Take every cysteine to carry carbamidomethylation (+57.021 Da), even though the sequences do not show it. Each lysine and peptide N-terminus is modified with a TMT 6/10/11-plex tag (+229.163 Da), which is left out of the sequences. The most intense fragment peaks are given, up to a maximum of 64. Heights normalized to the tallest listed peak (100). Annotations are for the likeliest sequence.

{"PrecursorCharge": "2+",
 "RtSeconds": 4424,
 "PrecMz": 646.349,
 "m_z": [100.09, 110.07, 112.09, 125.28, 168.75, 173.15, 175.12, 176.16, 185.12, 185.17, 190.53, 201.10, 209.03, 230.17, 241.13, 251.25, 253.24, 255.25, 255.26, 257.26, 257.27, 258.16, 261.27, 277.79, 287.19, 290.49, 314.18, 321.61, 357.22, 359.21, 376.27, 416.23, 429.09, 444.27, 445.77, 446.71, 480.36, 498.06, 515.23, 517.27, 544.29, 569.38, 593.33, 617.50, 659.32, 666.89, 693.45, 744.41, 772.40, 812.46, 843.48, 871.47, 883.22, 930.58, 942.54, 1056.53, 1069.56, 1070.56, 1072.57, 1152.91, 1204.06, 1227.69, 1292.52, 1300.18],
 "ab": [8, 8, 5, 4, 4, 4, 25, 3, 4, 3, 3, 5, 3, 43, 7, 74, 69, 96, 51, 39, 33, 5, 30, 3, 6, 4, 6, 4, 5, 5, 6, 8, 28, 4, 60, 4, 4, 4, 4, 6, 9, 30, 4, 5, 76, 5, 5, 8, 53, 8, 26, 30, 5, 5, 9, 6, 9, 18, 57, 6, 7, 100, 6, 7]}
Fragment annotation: [(112.09, "imm R-NH3"), (175.12, "y1"), (230.17, "intact tag"), (258.16, "y2-CH4SO"), (287.19, "b1"), (357.22, "y3-CH4SO"), (416.23, "b2"), (544.29, "b3"), (569.38, "y5-CH4SO"), (659.32, "b4"), (744.41, "a5"), (772.40, "b5"), (812.46, "y7-CH4SO"), (843.48, "a6"), (871.47, "b6")]
Peptide: GEQDLVVM(+15.99)R
Confidence: high, 99%
PTMs: oxidation on M8
Elemental formula: C51[13C]4H95N14[15N]O18S
Matched intensity: 28%
Protein: Alpha-aminoadipic semialdehyde synthase, mitochondrial (A0A3Q2FFP1)
Protein positions: 782-790
Observed mass: 1290.683 Da
Residues the ladder does not order: V7-M8

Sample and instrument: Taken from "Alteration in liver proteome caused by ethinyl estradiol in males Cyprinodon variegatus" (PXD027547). Sample origin: Cyprinodon variegatus. Sample details: run type: fraction series; material: liver; sex: male; TMT mix: 5 ethinyl estradiol 100 ng/L pools and 5 solvent control (DMSO) pools; time: 7 days exposure. The peptides result from digestion with trypsin. For these measurements the instrument was LTQ Orbitrap Elite.